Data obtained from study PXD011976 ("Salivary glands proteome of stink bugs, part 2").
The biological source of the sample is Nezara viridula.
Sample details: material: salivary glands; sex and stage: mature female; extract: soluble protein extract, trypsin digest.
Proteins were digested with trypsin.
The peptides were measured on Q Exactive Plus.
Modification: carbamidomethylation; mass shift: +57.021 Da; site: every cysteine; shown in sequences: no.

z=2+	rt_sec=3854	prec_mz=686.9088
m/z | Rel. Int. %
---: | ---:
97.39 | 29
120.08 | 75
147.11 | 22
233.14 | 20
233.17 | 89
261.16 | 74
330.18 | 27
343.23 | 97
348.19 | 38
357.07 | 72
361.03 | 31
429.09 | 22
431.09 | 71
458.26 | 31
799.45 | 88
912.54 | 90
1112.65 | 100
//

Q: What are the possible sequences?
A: LFSLLELVDPVK (very high, 99%)

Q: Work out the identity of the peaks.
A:
  120.08 imm F
  147.11 y(1)
  233.17 a(2)
  261.16 b(2)
  330.18 b(3)-H2O
  343.23 y(3)
  348.19 b(3)
  458.26 y(4)
  799.45 y(7)
  912.54 y(8)
  1112.65 y(10)

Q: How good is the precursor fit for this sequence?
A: Calculated m/z 686.9080 implies an error of +1.2 ppm.

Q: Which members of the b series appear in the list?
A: b2 and b3.